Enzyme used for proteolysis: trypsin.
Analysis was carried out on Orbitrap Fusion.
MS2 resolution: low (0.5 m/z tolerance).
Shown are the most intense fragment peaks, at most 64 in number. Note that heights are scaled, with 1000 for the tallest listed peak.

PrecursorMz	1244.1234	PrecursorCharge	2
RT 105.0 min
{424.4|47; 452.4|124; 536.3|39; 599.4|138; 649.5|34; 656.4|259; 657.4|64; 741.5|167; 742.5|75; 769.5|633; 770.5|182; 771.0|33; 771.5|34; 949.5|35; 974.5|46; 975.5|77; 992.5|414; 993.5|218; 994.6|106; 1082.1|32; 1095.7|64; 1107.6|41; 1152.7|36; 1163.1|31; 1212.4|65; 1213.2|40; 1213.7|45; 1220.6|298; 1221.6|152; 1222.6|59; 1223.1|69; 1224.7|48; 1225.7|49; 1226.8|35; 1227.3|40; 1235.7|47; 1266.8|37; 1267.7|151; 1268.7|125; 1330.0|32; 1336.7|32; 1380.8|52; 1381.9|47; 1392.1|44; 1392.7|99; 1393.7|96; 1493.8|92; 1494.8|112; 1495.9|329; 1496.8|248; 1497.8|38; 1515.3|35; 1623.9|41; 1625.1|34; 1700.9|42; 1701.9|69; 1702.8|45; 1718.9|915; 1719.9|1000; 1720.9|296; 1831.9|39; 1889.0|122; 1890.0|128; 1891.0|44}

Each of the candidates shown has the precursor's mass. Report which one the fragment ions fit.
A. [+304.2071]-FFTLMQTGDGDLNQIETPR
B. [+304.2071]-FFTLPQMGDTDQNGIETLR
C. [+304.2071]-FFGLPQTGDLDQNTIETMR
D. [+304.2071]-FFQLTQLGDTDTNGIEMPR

Pick C, [+304.2071]-FFGLPQTGDLDQNTIETMR.

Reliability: 0.99
Marked peaks:
424.4 → a1
452.4 → b1
536.3 → y4
599.4 → b2
649.5 → y5
656.4 → b3
657.4 → b3 M+1
741.5 → a4
769.5 → b4
770.5 → b4 M+1
974.5 → y8-H2O
975.5 → y8-NH3
992.5 → y8
993.5 → y8 M+1
994.6 → b6
1095.7 → b7
1107.6 → y9
1152.7 → b8
1220.6 → y10
1221.6 → y10 M+1
1267.7 → b9
1268.7 → b9 M+1
1380.8 → b10
1381.9 → b10 M+1
1392.7 → y12
1393.7 → y12 M+1
1493.8 → y13
1495.9 → b11
1496.8 → b11 M+1
1623.9 → b12
1625.1 → b12 M+1
1700.9 → y15-H2O
1701.9 → y15-NH3
1702.8 → y15-NH3 M+1
1718.9 → y15
1719.9 → y15 M+1
1831.9 → y16
1889.0 → y17
1890.0 → y17 M+1